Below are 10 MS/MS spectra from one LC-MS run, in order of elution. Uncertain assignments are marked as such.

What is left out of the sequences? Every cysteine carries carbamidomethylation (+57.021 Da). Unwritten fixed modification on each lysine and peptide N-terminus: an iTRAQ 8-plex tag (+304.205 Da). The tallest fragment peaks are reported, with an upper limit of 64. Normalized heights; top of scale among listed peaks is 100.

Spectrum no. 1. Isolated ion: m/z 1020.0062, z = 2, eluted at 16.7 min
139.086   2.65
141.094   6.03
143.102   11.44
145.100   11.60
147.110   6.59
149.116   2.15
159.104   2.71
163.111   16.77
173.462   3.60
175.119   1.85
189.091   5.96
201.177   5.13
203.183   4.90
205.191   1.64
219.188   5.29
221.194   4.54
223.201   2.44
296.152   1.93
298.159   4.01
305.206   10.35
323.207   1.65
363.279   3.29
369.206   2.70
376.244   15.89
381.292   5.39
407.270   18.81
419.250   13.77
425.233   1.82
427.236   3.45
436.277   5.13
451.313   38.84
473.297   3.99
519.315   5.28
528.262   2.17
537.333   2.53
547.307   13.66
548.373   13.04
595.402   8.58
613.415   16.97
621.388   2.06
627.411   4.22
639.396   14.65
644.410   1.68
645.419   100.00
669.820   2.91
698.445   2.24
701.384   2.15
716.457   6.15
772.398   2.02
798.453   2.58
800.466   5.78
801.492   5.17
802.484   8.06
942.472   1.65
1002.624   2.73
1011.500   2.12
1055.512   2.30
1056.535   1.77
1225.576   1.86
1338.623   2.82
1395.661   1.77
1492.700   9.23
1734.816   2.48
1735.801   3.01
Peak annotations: 175.12 y1, 772.40 y8, 942.47 y10, 1055.51 y11, 528.26 y11++, 1225.58 y13, 1338.62 y14, 669.82 y14++, 1395.66 y15, 1492.70 y16, 419.25 b1, 547.31 b2, 701.38 b4, 519.32 a2, 1011.50 precursor-NH3++
Candidate: NQPGP(+15.99)P(+15.99)GP(+15.99)P(+15.99)GP(+15.99)P(+15.99)GSVGAR [0.40]

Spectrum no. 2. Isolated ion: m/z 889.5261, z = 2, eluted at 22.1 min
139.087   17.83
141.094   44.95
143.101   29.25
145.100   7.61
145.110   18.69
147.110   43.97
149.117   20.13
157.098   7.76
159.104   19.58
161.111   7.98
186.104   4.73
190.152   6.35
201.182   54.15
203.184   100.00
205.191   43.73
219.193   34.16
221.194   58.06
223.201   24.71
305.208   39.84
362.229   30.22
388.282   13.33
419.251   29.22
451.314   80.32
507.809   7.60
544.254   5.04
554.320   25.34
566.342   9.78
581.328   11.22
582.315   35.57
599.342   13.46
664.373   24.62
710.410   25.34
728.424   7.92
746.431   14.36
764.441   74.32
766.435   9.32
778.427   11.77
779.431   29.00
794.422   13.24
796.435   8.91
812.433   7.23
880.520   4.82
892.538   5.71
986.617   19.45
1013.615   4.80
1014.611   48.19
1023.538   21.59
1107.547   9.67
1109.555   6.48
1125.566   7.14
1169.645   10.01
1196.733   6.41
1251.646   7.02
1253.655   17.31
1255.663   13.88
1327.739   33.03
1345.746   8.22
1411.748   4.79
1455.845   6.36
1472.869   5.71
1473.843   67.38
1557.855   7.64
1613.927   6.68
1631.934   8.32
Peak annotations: 451.31 y1, 566.34 y2, 764.44 y4, 1196.73 y5, 362.23 b1, 419.25 b2, 582.32 b3, 1014.61 b4, 507.81 b4++, 1327.74 b7, 664.37 b7++, 746.43 y4-H2O, 554.32 a3, 986.62 a4, 880.52 precursor-H2O++, 305.21 tag ion
Candidate: GGYKPTDK [0.99]
Modified residues: only the fixed ones; Elemental formula: C59[13C]21H132N19[15N]3O22; Theoretical neutral mass: 1777.0502 Da

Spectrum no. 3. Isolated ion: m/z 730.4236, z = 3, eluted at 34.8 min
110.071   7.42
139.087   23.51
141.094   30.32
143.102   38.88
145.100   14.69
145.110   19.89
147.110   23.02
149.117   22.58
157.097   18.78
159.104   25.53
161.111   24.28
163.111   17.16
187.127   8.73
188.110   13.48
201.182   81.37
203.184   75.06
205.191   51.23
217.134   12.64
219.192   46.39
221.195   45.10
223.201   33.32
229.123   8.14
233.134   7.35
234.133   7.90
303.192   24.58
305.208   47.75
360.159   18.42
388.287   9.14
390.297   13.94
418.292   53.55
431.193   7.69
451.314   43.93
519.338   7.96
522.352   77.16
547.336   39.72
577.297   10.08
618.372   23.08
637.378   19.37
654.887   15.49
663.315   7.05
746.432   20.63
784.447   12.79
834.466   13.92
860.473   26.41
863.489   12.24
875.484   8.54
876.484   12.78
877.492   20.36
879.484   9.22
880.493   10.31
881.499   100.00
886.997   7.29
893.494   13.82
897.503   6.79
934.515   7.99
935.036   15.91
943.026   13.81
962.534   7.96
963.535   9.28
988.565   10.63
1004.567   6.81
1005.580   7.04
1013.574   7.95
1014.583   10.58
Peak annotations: 451.31 y1, 522.35 y2, 637.38 y3, 784.45 y4, 897.50 y5, 418.29 b1, 547.34 b2, 618.37 b3, 746.43 b4, 860.47 b5, 834.47 b9++, 879.48 y5-H2O, 877.49 y10-H2O++, 390.30 a1, 519.34 a2, 880.49 y5-H2O M+1
Candidate: IEAQNKP(+15.99)FDAK [0.65]

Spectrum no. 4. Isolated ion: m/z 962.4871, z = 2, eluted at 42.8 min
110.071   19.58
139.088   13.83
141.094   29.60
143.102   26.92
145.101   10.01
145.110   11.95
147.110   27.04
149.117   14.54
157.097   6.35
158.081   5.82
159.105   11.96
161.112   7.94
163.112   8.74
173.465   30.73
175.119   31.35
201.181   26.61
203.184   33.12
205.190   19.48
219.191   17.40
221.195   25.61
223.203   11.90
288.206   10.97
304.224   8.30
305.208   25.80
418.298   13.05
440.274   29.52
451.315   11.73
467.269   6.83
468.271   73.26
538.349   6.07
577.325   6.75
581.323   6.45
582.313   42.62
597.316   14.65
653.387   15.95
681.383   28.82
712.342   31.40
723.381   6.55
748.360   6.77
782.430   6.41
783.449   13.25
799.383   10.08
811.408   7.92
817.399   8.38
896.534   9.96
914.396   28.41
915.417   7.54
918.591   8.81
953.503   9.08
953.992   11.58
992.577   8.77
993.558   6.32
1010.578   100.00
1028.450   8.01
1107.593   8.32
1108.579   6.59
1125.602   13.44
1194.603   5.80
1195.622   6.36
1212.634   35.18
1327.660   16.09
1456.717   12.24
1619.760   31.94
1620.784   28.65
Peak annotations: 175.12 y1, 288.21 y2, 538.35 y4, 783.45 y7, 896.53 y8, 1010.58 y9, 1125.60 y10, 1212.63 y11, 1327.66 y12, 1456.72 y13, 468.27 b1, 597.32 b2, 712.34 b3, 799.38 b4, 914.40 b5, 1028.45 b6, 992.58 y9-H2O, 993.56 y9-NH3, 1107.59 y10-H2O, 1108.58 y10-NH3, 1195.62 y11-NH3, 1619.76 b12-NH3, 440.27 a1, 953.99 precursor-NH3++, 110.07 imm H
Candidate: YEDSN(+0.98)NLGTSHLLR [0.99]
Modified residues: deamidation on N5; Elemental formula: C75[13C]7H130N23[15N]O29; Theoretical neutral mass: 1922.9641 Da

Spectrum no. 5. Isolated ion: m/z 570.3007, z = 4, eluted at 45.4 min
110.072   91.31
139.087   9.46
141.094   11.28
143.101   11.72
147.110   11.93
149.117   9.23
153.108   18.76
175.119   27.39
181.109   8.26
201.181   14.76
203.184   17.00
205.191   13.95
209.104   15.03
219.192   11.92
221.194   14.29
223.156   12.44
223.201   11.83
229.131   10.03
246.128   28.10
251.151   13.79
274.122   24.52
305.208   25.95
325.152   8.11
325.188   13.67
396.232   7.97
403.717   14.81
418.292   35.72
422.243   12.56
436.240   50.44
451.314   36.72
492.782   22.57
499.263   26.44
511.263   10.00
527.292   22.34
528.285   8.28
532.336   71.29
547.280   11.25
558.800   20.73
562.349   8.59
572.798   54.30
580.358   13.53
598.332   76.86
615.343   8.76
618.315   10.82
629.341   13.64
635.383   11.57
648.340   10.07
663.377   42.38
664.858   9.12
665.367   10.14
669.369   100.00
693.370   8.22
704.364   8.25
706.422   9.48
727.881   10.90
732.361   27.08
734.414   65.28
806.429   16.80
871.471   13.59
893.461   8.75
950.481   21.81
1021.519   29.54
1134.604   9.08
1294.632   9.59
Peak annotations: 175.12 y1, 499.26 y5, 598.33 y6, 669.37 y7, 806.43 y8, 403.72 y8++, 893.46 y9, 950.48 y10, 1021.52 y11, 511.26 y11++, 1134.60 y12, 1294.63 y13, 704.36 y14++, 418.29 b1, 532.34 b2, 663.38 b3, 734.41 b4, 871.47 b5, 436.24 b5++, 492.78 b6++, 572.80 b7++, 629.34 b8++, 664.86 b9++, 693.37 b10++, 229.13 y2-NH3, 558.80 y12-H2O++, 727.88 b11-H2O++, 635.38 a3, 706.42 a4, 181.11 AH-CO internal, 209.10 AH internal, 223.16 HL-CO internal, 246.13 LC-CO internal, 251.15 HL internal, 274.12 LC internal, 325.15 AVN(-17.03)G internal, 110.07 imm H
Candidate: INMAHLCIAGSHAVN(-17.03)GVAR [0.70]

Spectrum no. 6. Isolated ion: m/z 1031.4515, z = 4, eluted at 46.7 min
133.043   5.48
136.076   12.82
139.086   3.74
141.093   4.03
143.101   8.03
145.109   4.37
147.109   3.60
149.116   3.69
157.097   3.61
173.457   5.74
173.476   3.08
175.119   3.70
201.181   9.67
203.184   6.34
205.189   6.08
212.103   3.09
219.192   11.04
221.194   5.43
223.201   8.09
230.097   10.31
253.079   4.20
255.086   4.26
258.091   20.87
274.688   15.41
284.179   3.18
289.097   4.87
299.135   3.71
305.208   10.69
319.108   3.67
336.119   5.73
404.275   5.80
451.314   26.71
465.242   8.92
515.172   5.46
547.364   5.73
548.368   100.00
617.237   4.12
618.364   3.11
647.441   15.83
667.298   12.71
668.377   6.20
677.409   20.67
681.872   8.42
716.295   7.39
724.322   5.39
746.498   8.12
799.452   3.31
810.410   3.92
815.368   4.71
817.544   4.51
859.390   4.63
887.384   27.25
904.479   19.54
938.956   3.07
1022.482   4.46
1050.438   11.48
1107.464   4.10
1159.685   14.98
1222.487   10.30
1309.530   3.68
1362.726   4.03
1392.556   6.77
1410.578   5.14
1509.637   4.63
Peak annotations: 451.31 y1, 548.37 y2, 274.69 y2++, 647.44 y3, 746.50 y4, 817.54 y5, 1362.73 y11, 681.87 y11++, 810.41 y13++, 938.96 y15++, 465.24 b1, 667.30 b3, 724.32 b4, 887.38 b5, 1050.44 b6, 1107.46 b7, 1222.49 b8, 1309.53 b9, 1410.58 b10, 1509.64 b11, 1392.56 b10-H2O, 859.39 a5, 157.10 VG internal, 212.10 PGG internal, 230.10 PC-CO internal, 258.09 PC internal, 289.10 CQ internal, 299.14 PGGS internal, 319.11 SCA internal, 336.12 DGY internal, 515.17 PCPC internal, 133.04 imm C(cam), 136.08 imm Y, 305.21 tag ion
Candidate: CSDGYYGDSTVGTSSDCQPCPCPGGSSCAVVPK isolated at M+2 [0.95]
Modified residues: only the fixed ones; Elemental formula: C154[13C]14H262N46[15N]2O62S5; Theoretical neutral mass: 4119.7838 Da

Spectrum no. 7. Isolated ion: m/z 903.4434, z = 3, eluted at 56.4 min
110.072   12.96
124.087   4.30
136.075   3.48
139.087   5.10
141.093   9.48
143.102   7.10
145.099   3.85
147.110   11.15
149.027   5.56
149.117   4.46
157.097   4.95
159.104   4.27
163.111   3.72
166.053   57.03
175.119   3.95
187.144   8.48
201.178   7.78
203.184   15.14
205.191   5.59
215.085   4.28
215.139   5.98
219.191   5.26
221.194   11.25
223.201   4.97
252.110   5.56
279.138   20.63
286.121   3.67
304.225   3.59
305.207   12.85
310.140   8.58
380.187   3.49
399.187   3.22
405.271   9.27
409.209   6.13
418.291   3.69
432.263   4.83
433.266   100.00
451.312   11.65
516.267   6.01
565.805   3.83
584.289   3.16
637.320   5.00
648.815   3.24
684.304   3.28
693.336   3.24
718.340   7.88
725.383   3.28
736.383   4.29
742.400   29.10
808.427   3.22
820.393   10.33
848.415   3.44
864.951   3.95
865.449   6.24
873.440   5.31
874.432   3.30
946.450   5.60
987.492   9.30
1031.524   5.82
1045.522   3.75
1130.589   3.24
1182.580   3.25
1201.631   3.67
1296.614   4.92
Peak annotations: 166.05 y1, 279.14 y2, 380.19 y3, 433.27 b1, 742.40 b4, 864.95 b13++, 215.14 y2-CH4SO, 718.34 y7-CH4SO, 725.38 b4-NH3, 405.27 a1, 252.11 HN internal, 310.14 PPD internal, 399.19 PTAE internal, 409.21 DPPV internal, 637.32 PPVDVE internal, 110.07 imm H, 865.45 b13++ M+1
Candidate: QPPDPPVDVEVHNPTAEAMTIM(+15.99) [0.65]

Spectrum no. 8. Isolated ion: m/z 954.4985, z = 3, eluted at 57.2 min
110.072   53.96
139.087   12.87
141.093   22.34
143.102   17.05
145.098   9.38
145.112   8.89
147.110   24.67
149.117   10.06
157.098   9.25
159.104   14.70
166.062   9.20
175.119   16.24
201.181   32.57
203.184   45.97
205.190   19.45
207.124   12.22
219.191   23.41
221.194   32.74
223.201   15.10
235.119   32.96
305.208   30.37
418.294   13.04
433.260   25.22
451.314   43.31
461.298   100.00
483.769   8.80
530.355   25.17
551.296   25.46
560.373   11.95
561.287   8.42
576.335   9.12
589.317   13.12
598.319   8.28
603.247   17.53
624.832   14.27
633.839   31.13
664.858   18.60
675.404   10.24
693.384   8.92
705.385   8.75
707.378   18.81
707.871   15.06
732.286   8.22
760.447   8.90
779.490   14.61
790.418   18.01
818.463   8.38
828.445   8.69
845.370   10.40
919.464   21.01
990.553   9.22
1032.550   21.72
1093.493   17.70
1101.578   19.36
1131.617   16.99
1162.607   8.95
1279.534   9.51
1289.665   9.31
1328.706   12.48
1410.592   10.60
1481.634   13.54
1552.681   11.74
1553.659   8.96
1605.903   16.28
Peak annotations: 451.31 y1, 576.34 b2, 705.39 b3, 818.46 b4, 1101.58 b7, 551.30 b7++, 1328.71 b9, 664.86 b9++, 110.07 imm H
Candidate: RDELPADLNPLEHDFVEDK isolated at M+1 [0.70]

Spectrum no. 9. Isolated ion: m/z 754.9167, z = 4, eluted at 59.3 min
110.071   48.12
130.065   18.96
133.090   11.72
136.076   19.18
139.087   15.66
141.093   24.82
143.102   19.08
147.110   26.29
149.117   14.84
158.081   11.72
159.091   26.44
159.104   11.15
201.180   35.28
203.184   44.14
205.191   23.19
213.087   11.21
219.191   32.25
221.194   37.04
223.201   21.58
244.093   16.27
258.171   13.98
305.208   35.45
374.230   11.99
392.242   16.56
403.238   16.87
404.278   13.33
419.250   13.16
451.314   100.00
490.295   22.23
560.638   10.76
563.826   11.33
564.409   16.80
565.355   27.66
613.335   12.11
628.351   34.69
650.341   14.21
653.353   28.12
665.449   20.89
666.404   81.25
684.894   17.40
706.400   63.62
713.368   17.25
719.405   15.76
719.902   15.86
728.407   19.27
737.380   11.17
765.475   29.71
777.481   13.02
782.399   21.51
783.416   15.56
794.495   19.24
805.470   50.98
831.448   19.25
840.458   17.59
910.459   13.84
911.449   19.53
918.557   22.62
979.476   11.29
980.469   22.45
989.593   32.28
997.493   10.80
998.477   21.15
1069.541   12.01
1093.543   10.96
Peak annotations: 451.31 y1, 565.36 y2, 666.40 y3, 765.48 y4, 392.24 b1, 706.40 b4, 805.47 b5, 918.56 b6, 989.59 b7, 563.83 b8++, 628.35 b9++, 684.89 b10++, 728.41 b11++, 840.46 b13++, 560.64 b13+++, 1069.54 b17++, 713.37 b17+++, 374.23 y4-H2O++, 719.41 b11-H2O++, 719.90 b11-NH3++, 831.45 b13-H2O++, 110.07 imm H, 159.09 imm W
Candidate: SLSNVIAHEISHSWTGNLVTNK isolated at M+1 [0.98]
Modified residues: only the fixed ones; Elemental formula: C119[13C]14H215N37[15N]2O40; Theoretical neutral mass: 3014.6399 Da

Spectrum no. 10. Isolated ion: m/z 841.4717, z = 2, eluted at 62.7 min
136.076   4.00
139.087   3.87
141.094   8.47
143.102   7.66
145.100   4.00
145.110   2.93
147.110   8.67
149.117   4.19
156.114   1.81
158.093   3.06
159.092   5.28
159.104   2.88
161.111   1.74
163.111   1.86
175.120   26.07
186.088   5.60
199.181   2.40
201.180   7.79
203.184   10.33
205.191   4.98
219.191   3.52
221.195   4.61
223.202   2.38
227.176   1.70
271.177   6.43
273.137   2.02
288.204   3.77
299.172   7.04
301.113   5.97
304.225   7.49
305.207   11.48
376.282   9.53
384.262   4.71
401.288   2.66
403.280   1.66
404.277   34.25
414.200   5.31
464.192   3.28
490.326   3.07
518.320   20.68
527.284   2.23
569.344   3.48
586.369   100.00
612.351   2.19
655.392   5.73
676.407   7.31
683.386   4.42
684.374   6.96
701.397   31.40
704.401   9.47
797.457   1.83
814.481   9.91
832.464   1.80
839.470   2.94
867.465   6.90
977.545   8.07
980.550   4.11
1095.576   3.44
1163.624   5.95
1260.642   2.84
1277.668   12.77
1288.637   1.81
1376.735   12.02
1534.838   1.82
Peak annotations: 175.12 y1, 288.20 y2, 401.29 y3, 586.37 y5, 701.40 y6, 814.48 y7, 977.55 y8, 1163.62 y9, 1277.67 y10, 518.32 b2, 704.40 b3, 867.47 b4, 980.55 b5, 1095.58 b6, 158.09 y1-NH3, 271.18 y2-NH3, 384.26 y3-NH3, 569.34 y5-NH3, 684.37 y6-NH3, 797.46 y7-NH3, 1260.64 y10-NH3, 490.33 a2, 676.41 a3, 839.47 a4, 832.46 precursor-NH3++, 186.09 GQ internal, 199.18 LI-CO internal, 227.18 LI internal, 299.17 GQL internal, 301.11 N(+0.98)GQ internal, 414.20 LN(+0.98)GQ internal, 464.19 NWY internal, 136.08 imm Y, 159.09 imm W
Candidate: VNWYLN(+0.98)GQLIR isolated at M+1 [0.90]
Modified residues: deamidation on N6; Elemental formula: C71[13C]7H121N20[15N]O20; Theoretical neutral mass: 1679.9302 Da

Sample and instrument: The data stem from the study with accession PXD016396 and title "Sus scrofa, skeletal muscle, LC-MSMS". Source organism: Sus scrofa domesticus. Muscle lysed in SDS/urea buffer with PMSF, reduced with TCEP, alkylated with iodoacetamide, trypsin digested, iTRAQ 8-plex labelled, pooled and fractionated; nano-LC-MS/MS on an Orbitrap instrument. Experimental condition: run type: fraction series; strain: Duroc x Landrace x Large White crossbred; material: longissimus dorsi skeletal muscle; multiplexed diets: control (1.31% lysine), lysine deficiency (0.83% lysine), lysine rescue, pooled reference; fraction: 10. Digest: trypsin. Fragmentation was carried out by HCD, with Orbitrap Fusion as the instrument.